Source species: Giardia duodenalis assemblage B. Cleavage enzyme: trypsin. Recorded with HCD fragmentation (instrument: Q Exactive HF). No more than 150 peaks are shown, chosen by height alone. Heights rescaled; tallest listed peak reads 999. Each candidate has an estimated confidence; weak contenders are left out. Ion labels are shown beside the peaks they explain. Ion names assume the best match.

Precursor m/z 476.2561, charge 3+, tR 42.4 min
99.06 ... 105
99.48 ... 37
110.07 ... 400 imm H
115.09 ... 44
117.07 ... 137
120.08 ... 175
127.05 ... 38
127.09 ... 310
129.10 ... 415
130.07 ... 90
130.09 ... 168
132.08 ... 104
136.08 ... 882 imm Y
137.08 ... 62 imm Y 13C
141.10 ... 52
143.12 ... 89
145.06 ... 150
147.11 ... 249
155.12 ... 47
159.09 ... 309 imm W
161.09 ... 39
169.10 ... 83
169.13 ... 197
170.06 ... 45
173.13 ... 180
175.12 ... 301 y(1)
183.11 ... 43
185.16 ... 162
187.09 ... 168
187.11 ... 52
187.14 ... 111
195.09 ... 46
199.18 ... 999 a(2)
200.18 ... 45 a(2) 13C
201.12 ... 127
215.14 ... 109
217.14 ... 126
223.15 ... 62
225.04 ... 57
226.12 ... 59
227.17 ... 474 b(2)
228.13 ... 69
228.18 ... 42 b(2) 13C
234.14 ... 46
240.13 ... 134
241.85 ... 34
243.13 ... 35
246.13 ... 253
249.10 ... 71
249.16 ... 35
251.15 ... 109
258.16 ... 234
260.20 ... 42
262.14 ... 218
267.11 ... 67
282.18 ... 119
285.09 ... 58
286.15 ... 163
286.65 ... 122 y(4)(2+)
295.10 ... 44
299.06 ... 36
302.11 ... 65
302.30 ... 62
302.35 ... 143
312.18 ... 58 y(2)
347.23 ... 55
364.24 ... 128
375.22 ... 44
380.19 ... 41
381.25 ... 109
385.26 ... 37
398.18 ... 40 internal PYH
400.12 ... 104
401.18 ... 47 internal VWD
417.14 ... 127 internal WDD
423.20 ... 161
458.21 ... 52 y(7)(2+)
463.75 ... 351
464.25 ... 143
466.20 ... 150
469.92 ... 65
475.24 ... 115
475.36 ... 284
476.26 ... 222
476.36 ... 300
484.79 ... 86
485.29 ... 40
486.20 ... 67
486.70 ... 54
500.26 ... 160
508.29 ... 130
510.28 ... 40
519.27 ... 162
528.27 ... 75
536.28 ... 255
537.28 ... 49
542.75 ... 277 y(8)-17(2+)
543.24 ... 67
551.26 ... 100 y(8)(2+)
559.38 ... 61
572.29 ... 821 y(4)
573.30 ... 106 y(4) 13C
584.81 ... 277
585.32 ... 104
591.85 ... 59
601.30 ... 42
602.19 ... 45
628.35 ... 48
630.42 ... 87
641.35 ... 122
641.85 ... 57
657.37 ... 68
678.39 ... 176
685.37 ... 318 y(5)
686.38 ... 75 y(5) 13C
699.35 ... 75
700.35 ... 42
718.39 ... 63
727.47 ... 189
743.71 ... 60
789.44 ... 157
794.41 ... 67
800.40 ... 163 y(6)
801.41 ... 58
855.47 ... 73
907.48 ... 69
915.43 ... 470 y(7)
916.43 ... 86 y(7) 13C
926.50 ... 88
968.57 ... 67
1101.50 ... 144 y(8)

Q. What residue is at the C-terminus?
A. Arginine [R].

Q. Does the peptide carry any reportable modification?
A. No modifications to list.

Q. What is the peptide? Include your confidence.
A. LIVWDDLPYHR
Est. probability: 0.99

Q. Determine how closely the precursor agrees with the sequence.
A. That is an error of +4.2 ppm, since the calculated m/z is 476.2541.

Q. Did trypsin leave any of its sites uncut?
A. None were missed.

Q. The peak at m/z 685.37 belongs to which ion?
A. The annotation at m/z 685.37 is y(5), which stands for the last 5 residues (LPYHR), charge 1+.